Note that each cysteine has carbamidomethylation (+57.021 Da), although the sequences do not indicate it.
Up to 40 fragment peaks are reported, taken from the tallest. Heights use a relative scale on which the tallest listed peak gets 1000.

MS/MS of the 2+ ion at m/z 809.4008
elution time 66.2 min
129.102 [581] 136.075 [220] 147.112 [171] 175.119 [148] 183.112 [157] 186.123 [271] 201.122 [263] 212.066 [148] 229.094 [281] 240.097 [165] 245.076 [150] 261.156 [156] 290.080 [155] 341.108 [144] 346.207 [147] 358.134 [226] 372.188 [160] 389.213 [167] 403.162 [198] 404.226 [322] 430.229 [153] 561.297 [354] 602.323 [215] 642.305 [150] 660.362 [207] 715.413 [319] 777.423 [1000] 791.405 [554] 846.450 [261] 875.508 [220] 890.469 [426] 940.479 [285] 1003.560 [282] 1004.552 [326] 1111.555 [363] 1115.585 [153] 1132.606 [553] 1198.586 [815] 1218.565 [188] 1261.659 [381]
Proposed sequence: NNEQELVMVTNAQK
Assignment confidence: 0.99
Formula: C66H112N20O25S
Precursor mass error: +2.6 ppm
Intensity explained: 37%
Protein match: RRBP1 (MEDL_53555, A0A8S3U509)
Measured neutral mass: 1616.787 Da
Fragment assignments: {"y(1)": 147.11, "y(3)": 346.21, "y(5)": 561.30, "y(6)": 660.36, "y(7)": 791.41, "y(8)": 890.47, "y(9)": 1003.56, "y(10)": 1132.61, "b(2)": 229.09, "b(3)": 358.13, "y(1)-H2O": 129.10, "y(10)-NH3": 1115.59, "b(2)-NH3": 212.07, "b(3)-NH3": 341.11}

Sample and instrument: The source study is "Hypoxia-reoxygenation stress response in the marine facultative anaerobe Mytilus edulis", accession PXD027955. The sample is from Mytilus edulis. Recorded for this sample: material: digestive gland mitochondria; extract: phosphoprotein enrichment; treatment: hypoxia-reoxygenation (10 min anoxia, 15 min reoxygenation). The enzyme used for digestion was trypsin. The mass spectrometer was Q Exactive.